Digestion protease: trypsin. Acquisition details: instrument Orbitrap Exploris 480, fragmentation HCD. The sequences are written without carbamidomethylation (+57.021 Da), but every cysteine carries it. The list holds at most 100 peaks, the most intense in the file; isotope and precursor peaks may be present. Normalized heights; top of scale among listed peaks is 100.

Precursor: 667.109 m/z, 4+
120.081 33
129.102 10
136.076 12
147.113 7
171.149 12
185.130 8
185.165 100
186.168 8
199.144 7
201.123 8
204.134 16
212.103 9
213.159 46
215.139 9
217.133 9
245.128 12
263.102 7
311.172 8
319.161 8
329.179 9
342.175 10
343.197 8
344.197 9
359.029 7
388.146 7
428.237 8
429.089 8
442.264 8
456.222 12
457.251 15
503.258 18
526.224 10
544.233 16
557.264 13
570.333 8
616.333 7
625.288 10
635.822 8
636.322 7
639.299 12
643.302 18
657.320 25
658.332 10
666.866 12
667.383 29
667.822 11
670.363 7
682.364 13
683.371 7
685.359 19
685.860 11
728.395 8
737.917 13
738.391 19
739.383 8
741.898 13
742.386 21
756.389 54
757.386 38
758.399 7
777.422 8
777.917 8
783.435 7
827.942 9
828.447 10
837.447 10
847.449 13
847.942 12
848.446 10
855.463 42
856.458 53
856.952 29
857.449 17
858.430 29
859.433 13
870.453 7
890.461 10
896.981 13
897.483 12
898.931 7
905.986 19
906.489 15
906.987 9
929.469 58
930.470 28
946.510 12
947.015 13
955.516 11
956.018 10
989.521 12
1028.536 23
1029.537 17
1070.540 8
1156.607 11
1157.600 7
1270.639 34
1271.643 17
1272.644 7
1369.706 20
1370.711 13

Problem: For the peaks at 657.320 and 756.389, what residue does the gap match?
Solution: With a residue mass of 99.068, valine (V) matches the gap of 99.069.

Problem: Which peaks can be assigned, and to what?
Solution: 147.113 y1 +K, 204.134 y2 +G, 319.161 y3 +D, 456.222 y4 +H, 557.264 y5 +T, 858.430 y8 +TSL, 929.469 y9 +A, 1028.536 y10 +V, 1156.607 y11 +Q, 1270.639 y12 +N, 635.822 y12 2+, 1369.706 y13 +V, 685.359 y13 2+, 741.898 y14 2+ +I, 777.422 y15 2+ +A, 827.942 y16 2+ +T, 856.458 y17 2+ +G, 905.986 y18 2+ +V, 955.516 y19 2+ +V, 213.159 b2 +VI, 657.320 b8, 756.389 b9 +V, 855.463 b10 +V, 129.102 y1-H2O, 847.449 y17-H2O 2+, 896.981 y18-H2O 2+, 946.510 y19-H2O 2+, 837.447 b10-H2O, 185.165 a2, 728.395 a9, 171.149 internal VV-CO, 185.130 internal AI, 199.144 internal VV, 201.123 internal SL, 215.139 internal LT, 342.175 internal VNQ, 343.197 internal GTAI, 186.168 a2 iso1, 636.322 y12 2+ iso1, 685.860 y13 2+ iso1, 757.386 b9 iso1, 777.917 y15 2+ iso1, 828.447 y16 2+ iso1, 859.433 y8 iso1, 897.483 y18-H2O 2+ iso1, 906.489 y18 2+ iso1, 906.987 y18 2+ iso2, 930.470 y9 iso1, 947.015 y19-H2O 2+ iso1, 956.018 y19 2+ iso1, 1029.537 y10 iso1, 1271.643 y12 iso1, 1272.644 y12 iso2, 1370.711 y13 iso1

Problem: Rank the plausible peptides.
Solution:
  VIGGSADGVVVGTAIVNQVATSLTHDGK (prob. 99%)

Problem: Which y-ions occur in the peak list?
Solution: y1, y2, y3, y4, y5, y8, y9, y10, y11, y12, y13, y14, y15, y16, y17, y18 and y19.

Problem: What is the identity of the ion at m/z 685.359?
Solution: The signal at m/z 685.359 corresponds to y13 2+, namely the last 13 residues (VNQVATSLTHDGK), charge 2+.